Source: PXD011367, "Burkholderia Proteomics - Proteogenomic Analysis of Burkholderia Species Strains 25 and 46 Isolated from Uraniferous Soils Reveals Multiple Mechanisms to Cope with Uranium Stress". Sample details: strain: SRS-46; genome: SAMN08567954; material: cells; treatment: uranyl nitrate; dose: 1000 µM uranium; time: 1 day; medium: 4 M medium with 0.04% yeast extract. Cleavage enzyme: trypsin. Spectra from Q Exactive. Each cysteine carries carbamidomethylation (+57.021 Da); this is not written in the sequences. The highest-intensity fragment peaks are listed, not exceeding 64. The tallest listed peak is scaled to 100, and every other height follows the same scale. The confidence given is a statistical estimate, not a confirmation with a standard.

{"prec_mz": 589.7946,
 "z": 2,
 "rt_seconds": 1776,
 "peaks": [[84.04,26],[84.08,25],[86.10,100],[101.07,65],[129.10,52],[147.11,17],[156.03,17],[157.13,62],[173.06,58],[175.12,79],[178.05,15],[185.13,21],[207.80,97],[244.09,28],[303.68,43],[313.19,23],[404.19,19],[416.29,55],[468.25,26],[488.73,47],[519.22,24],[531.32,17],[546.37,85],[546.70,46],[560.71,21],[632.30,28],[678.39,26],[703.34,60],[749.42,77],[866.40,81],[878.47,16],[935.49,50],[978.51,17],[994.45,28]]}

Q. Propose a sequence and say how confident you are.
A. {"AIQYAIDNDR": "99%"}

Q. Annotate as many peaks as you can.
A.
imm(L/I): 86.10
y7: 866.40
y1: 175.12
imm(Q): 101.07
a2: 157.13
y6: 703.34
y8-H2O^2+: 488.73
y5: 632.30
y8: 994.45
imm(Q-NH3): 84.04
y4: 519.22
b3: 313.19
b2: 185.13
y3: 404.19

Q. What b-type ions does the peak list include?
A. b2 and b3.

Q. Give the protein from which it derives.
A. Isocitrate dehydrogenase [NADP] (VL15_38600, A0A0J5VW45, Burkholderia cepacia), residues 215 to 224 (other genes whose proteins hold it: 8).